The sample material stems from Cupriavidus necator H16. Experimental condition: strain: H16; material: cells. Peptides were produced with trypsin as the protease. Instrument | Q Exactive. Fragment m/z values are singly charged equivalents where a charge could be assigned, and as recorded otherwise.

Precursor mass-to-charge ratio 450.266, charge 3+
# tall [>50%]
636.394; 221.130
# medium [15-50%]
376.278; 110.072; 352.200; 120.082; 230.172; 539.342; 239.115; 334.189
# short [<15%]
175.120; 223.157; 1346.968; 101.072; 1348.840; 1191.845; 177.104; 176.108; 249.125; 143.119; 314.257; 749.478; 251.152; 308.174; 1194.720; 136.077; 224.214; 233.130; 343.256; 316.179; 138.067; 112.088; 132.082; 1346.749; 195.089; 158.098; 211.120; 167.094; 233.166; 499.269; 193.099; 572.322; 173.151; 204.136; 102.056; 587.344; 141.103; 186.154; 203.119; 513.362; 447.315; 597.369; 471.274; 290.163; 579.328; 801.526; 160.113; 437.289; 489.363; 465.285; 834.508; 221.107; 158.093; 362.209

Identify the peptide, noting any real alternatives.
TFITHIPYK[TMT6plex]
Posterior probability: 99%

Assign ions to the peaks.
636.394: y3, 221.130: a2, 376.278: y1, 110.072: imm H, 352.200: internal-ITH, 120.082: imm F, 230.172: whole tag, 539.342: y2, 239.115: internal-TH, 334.189: internal-ITH-H2O, 223.157: internal-HI-CO, 249.125: b2, 749.478: y4, 251.152: internal-HI, 136.077: imm Y, 211.120: internal-TH-CO, 499.269: internal-FITH, 465.285: internal-ITHI, 362.209: b3

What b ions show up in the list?
b2 and b3.

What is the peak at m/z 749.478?
Ion y4 is the peak at m/z 749.478: the last 4 residues (IPYK), charge 1+.

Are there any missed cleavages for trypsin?
None were missed.

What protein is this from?
Probable extra-cytoplasmic solute receptor (H16_A2980, Q0K7G5), residues 191 to 199.